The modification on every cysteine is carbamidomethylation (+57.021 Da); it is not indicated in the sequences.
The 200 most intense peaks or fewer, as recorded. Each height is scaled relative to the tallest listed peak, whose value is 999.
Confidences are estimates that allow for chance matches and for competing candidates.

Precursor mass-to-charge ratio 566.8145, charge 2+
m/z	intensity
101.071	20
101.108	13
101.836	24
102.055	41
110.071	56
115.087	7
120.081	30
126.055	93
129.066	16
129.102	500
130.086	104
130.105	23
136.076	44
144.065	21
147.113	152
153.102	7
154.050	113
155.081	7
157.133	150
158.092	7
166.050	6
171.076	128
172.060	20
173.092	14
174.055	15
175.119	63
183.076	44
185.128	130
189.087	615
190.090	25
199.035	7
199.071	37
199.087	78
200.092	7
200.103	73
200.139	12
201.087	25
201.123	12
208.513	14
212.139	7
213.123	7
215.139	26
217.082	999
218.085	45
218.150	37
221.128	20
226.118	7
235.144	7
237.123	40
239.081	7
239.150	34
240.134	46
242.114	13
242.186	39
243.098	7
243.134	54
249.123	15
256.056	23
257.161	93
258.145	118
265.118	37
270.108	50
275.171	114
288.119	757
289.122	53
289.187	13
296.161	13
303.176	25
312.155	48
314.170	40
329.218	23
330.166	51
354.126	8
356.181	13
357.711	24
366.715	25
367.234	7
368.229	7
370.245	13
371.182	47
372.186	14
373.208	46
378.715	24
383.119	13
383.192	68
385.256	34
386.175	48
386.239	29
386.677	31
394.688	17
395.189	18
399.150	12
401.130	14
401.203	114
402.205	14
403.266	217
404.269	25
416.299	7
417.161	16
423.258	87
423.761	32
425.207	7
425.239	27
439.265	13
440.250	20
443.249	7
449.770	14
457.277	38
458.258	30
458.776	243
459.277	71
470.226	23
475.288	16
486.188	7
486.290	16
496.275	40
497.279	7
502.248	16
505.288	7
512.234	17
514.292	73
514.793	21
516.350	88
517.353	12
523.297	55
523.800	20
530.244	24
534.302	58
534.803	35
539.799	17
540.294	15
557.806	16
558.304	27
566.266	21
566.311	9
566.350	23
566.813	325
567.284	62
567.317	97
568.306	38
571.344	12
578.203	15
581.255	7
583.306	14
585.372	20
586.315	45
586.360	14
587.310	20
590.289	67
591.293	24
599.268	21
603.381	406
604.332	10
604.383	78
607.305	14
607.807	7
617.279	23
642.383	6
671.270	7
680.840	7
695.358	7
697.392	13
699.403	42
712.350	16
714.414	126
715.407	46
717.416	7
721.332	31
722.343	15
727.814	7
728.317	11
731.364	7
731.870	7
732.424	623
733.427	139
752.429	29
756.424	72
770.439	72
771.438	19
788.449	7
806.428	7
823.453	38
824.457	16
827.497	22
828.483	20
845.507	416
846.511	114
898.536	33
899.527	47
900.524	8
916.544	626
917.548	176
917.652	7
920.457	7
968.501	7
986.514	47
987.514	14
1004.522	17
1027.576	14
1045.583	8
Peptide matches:
  SEALESIKQK - 99%
Calculated monoisotopic mass: 1131.6136 Da | Error: +0.8 ppm | Explained intensity: 77% | Backbone bonds with an ion: 9 of 9 | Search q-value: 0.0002 | Precursor neutral mass: 1131.614 Da | Order not shown by the fragments: none
Assigned peaks:
m/z 147.113: y1
m/z 275.171: y2
m/z 403.266: y3
m/z 516.350: y4
m/z 603.381: y5
m/z 732.424: y6
m/z 366.715: y6(2+)
m/z 845.507: y7
m/z 423.258: y7(2+)
m/z 916.544: y8
m/z 458.776: y8(2+)
m/z 1045.583: y9
m/z 523.297: y9(2+)
m/z 217.082: b2
m/z 288.119: b3
m/z 401.203: b4
m/z 530.244: b5
m/z 617.279: b6
m/z 986.514: b9
m/z 129.102: y1-H2O
m/z 130.086: y1-NH3
m/z 257.161: y2-H2O
m/z 258.145: y2-NH3
m/z 385.256: y3-H2O
m/z 386.239: y3-NH3
m/z 585.372: y5-H2O
m/z 586.360: y5-NH3
m/z 714.414: y6-H2O
m/z 357.711: y6-H2O(2+)
m/z 827.497: y7-H2O
m/z 828.483: y7-NH3
m/z 898.536: y8-H2O
m/z 449.770: y8-H2O(2+)
m/z 1027.576: y9-H2O
m/z 514.292: y9-H2O(2+)
m/z 199.071: b2-H2O
m/z 270.108: b3-H2O
m/z 383.192: b4-H2O
m/z 512.234: b5-H2O
m/z 599.268: b6-H2O
m/z 712.350: b7-H2O
m/z 968.501: b9-H2O
m/z 189.087: a2
m/z 373.208: a4
m/z 502.248: a5
m/z 557.806: p-H2O(2+)
m/z 558.304: p-NH3(2+)
m/z 566.813: p(2+)
m/z 157.133: int AL-CO
m/z 173.092: int EA-CO
m/z 183.076: int EA-H2O
m/z 185.128: int AL
m/z 201.087: int EA
m/z 201.123: int SI
m/z 215.139: int LE-CO
m/z 242.186: int IK
m/z 243.134: int LE
m/z 296.161: int EAL-H2O
m/z 312.155: int LES-H2O
m/z 314.170: int EAL
m/z 329.218: int SIK
m/z 330.166: int LES
m/z 370.245: int IKQ
m/z 443.249: int LESI
m/z 457.277: int SIKQ
m/z 458.258: int ESIK
m/z 101.071: imm Q
m/z 101.108: imm K
m/z 102.055: imm E
m/z 130.105: y1-H2O iso1
m/z 190.090: a2 iso1
m/z 218.085: b2 iso1
m/z 289.122: b3 iso1
m/z 402.205: b4 iso1
m/z 404.269: y3 iso1
m/z 423.761: y7(2+) iso1
m/z 459.277: y8(2+) iso1
m/z 514.793: y9-H2O(2+) iso1
m/z 517.353: y4 iso1
m/z 523.800: y9(2+) iso1
m/z 567.317: p(2+) iso1
m/z 604.383: y5 iso1
m/z 733.427: y6 iso1
m/z 846.511: y7 iso1
m/z 917.548: y8 iso1
m/z 987.514: b9 iso1

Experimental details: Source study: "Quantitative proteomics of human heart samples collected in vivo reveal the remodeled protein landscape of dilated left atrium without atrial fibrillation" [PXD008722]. Organism of origin: Homo sapiens. Protease for the digest: trypsin. How were the spectra acquired? On Q Exactive, using HCD.